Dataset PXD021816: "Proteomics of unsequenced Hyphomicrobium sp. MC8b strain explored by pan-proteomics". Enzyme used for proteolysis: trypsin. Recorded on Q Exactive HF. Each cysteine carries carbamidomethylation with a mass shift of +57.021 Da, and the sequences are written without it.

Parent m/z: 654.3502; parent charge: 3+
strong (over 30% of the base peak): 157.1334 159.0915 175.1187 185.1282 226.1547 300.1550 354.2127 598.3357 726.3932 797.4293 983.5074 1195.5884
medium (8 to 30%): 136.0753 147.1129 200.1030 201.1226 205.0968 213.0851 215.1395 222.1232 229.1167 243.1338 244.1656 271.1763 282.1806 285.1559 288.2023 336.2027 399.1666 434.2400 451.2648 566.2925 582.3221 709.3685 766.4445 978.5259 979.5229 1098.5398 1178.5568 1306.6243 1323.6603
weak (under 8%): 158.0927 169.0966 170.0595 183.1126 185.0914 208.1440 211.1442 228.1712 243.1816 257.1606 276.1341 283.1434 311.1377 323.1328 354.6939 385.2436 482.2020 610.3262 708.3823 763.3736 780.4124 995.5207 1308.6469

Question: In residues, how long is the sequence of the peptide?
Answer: It contains 16 residues.

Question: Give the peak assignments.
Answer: a2 = 157.1334 | y9 = 1195.5884 | int. PK = 226.1547 | b3 = 300.1550 | imm(W) = 159.0915 | y7 = 983.5074 | b2 = 185.1282 | int. PKQ = 354.2127 | y1 = 175.1187 | y5 = 726.3932 | y4 = 598.3357 | y6 = 797.4293 | y3 = 451.2648 | int. LD = 229.1167 | y5-NH3 = 709.3685 | imm(Y) = 136.0753 | int. PKQPD = 566.2925 | int. LD-CO = 201.1226 | int. PD = 213.0851 | y2 = 288.2023 | y8 = 1098.5398 | b7 = 766.4445 | y2-NH3 = 271.1763 | y10-NH3 = 1306.6243 | int. AQ = 200.1030 | y3-NH3 = 434.2400 | int. PDW = 399.1666 | b9 13C = 979.5229 | y9-NH3 = 1178.5568 | b9 = 978.5259 | y1-NH3 = 158.0927 | int. QF = 276.1341 | int. PD-CO = 185.0914 | int. FY-CO = 283.1434 | int. KQ = 257.1606 | int. FY = 311.1377 | int. LP = 211.1442

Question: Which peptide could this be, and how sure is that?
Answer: ALDLPKQPDWAQFYLR (confidence 0.99)

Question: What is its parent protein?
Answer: Tetratricopeptide repeat-containing protein (SAMN04488557_2848, A0A1I7NQG7, Hyphomicrobium facile), residues 169 to 184.